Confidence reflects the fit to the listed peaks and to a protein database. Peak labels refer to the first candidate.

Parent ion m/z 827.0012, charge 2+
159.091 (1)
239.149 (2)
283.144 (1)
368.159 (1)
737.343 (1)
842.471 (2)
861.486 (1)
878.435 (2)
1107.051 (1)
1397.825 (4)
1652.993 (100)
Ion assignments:
y(9)	861.486
y(14)	1397.825
b(2)-17	239.149
precursor	1652.993
Shortlist:
  VRPVLNLPGPGPALPR, probability 60%

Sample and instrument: The sample was obtained from Homo sapiens. Experimental condition: strain: LS174T; material: colon epithelial cell line. The sample was digested using trypsin. The measurements were made on Q Exactive. Charge deconvolution was applied to those fragments whose charge was readable.